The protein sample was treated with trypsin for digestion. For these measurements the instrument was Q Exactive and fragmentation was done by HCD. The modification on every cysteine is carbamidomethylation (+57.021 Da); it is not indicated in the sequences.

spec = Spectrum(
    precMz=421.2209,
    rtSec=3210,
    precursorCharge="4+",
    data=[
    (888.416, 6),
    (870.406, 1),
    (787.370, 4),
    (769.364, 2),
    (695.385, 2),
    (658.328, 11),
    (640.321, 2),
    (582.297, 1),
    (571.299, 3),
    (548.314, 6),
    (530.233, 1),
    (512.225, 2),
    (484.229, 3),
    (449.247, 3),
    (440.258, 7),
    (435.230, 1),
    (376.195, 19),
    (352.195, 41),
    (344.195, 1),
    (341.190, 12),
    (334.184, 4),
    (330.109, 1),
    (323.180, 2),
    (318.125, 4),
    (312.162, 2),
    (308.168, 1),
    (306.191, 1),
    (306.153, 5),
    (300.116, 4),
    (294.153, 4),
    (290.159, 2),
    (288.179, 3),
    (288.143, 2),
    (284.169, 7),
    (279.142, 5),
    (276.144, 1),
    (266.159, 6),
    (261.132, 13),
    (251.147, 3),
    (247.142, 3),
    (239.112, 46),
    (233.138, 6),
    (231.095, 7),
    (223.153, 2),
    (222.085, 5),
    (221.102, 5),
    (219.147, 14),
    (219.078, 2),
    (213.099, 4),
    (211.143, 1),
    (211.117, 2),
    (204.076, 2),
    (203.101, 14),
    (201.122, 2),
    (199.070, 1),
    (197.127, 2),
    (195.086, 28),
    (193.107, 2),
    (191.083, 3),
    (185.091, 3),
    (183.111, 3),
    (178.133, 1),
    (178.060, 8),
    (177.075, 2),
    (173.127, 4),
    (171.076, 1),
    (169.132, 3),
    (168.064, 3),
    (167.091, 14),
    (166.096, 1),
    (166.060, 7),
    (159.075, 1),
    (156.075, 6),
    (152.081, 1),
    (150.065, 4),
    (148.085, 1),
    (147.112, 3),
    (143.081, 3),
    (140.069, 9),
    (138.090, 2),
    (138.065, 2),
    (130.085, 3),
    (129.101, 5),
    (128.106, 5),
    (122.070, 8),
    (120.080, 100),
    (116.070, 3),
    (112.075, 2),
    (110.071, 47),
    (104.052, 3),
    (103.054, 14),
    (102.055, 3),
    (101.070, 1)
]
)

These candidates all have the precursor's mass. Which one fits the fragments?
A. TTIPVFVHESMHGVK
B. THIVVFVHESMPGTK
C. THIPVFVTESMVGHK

The answer is C, THIPVFVTESMVGHK.

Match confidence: very strong, 99%
Fragment ions:
immonium F	120.080
immonium H	110.071
b2+	239.112
b3+	352.195
int(GH)	195.086
int(VF-CO)	219.147
int(GH-CO)	167.091
int(TE-CO)	203.101
y3+	341.190
y6+	658.328
int(TE)	231.095
y4+	440.258
y2+	284.169
y2-H2O+	266.159
y8+	888.416
b5+	548.314
y1-H2O+	129.101
b2-H2O+	221.102
int(VT-CO)	173.127
y7+	787.370
int(TES)	318.125
b3-H2O+	334.184
int(TES-H2O)	300.116
int(VGH)	294.153
int(VT-H2O)	183.111
y1+	147.112
int(VF)	247.142
y1-NH3+	130.085
immonium E	102.055
y5+	571.299
immonium M	104.052
b4+	449.247
int(PV-CO)	169.132
int(SM-CO)	191.083
int(HI)	251.147
int(VT)	201.122
y3-H2O+	323.180
int(PV)	197.127
a2+	211.117
int(HI-CO)	223.153
int(SM)	219.078
b6+	695.385
y7-H2O+	769.364
y6-H2O+	640.321
int(IP)	211.143
int(PVF)	344.195
y8-H2O+	870.406